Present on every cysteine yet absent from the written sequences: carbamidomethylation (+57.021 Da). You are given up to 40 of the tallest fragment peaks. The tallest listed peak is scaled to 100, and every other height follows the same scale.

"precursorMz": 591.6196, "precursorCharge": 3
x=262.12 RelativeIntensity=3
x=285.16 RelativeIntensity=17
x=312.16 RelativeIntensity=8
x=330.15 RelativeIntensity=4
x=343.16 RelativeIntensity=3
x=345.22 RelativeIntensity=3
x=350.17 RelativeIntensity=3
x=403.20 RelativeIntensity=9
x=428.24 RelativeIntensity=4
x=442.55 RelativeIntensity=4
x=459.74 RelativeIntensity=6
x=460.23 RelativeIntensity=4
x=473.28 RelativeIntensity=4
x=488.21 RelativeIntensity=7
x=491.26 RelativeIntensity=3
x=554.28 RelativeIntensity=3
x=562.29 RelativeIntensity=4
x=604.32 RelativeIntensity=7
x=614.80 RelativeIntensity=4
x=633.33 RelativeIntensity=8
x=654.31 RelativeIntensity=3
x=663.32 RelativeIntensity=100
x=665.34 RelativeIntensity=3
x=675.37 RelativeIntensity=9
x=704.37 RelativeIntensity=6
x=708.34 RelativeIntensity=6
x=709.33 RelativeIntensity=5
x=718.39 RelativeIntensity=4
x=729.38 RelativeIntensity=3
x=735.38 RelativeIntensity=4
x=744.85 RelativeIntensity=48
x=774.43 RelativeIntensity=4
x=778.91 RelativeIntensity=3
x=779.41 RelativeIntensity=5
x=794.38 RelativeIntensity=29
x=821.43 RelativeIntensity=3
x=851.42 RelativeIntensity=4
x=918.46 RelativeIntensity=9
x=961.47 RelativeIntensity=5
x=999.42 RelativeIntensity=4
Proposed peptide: ANVYPMTAEVAMQLGR + a sodium ion in place of a proton (+21.982 Da) (site open) (highly likely, 90%)
Species: Myxococcus xanthus
Precursor neutral mass: 1771.837 Da
Fragment assignments: 345.22 [y3], 473.28 [y4], 604.32 [y5], 675.37 [y6], 774.43 [y7], 614.80 [y11 2+], 663.32 [y12 2+], 744.85 [y13 2+], 794.38 [y14 2+], 851.42 [y15 2+], 285.16 [b3], 999.42 [b9], 654.31 [y12-H2O 2+]

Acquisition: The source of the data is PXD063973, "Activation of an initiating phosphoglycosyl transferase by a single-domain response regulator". Sample organism: Myxococcus xanthus DK 1622. Recorded for this sample: strain: DK1622 background; material: cells. For digestion, trypsin was used. Setup: Orbitrap Exploris 480, HCD.